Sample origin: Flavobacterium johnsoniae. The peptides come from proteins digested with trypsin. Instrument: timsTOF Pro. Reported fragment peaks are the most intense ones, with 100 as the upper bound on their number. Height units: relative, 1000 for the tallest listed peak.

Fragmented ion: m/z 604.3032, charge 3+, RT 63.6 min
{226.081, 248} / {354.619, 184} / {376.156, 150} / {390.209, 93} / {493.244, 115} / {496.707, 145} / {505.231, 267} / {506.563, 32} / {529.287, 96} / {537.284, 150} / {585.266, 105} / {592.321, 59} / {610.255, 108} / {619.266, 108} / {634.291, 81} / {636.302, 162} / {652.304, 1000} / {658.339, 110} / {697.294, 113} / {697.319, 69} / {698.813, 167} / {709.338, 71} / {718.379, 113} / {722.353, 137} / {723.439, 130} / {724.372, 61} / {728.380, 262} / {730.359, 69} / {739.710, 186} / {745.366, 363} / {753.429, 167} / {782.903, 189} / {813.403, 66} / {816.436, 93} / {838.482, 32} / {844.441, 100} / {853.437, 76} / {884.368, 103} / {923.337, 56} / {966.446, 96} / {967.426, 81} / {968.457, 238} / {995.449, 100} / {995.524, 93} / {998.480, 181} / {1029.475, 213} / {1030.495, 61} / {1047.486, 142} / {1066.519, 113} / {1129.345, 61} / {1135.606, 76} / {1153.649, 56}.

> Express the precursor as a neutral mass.
In daltons, 1809.888, from (m/z − 1.00728) × 3.

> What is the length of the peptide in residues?
Length: 15 residues.

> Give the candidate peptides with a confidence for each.
RMLQESVDSLFDNTR
Confidence: 90%

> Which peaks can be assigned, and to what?
y3+ (390.209); y4+ (505.231); y5+ (652.304); y9+ (1066.519); b4+ (529.287); b5+ (658.339); b6+ (745.366); b7+ (844.441); y5-H2O+ (634.291); y12-NH3++ (697.319); b9-NH3+ (1029.475); a7+ (816.436)

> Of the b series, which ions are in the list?
b4, b5, b6 and b7.

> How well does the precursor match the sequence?
Calculation gives m/z 604.2966, hence an error of +10.9 ppm.

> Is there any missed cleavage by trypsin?
Number missed: 1, directly after R1.